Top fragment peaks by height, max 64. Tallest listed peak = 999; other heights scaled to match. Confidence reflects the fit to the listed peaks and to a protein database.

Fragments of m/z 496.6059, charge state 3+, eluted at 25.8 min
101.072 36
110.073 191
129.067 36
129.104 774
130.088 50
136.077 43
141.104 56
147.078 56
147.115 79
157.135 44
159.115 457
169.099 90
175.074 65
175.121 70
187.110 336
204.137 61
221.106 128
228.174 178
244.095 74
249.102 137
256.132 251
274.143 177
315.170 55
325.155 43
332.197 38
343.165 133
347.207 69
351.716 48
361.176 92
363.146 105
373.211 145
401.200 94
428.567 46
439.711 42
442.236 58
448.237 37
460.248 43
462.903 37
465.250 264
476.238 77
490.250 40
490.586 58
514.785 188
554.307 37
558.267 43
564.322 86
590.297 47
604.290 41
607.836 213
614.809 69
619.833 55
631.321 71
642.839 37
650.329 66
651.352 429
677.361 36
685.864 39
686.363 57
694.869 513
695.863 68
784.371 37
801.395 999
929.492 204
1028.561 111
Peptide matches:
  VSSSVVKPNNEATR	very strong, 99%
Modifications: none; Chemical formula: C61H106N20O23; Error: +14.7 ppm; Explained intensity: 67%; Bond coverage: 10 of 13; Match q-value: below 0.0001; Source protein: Large ribosomal subunit protein uL30 (rpmD, A0AB35G0S4); Protein positions: 31-44; Precursor neutral mass: 1486.796 Da; Order not shown by the fragments: P8-N9, N10-E11, A12-T13
Annotation: int. SS-CO at 147.078, a2 at 159.115, b2-H2O at 169.099, int. SS at 175.074, y1 at 175.121, b2 at 187.110, int. VK at 228.174, int. NE at 244.095, b3-H2O at 256.132, b3 at 274.143, b4-H2O at 343.165, y3 at 347.207, b4 at 361.176, int. SSVV at 373.211, y7++ at 401.200, b5-H2O at 442.236, b5 at 460.248, y8++ at 465.250, y9++ at 514.785, y10++ at 564.322, y5 at 590.297, y11++ at 607.836, y12-NH3++ at 642.839, y12++ at 651.352, y13-H2O++ at 685.864, y13-H2O++ M+1 at 686.363, y13++ at 694.869, y7-NH3 at 784.371, y7 at 801.395, y8 at 929.492, y9 at 1028.561

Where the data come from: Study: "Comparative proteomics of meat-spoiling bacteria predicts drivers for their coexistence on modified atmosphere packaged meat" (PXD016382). The sample: material: bacterial cells; medium: meat simulation medium; time: exponential growth phase. The protease used was trypsin. Instrument: Q Exactive HF-X; fragmentation: HCD.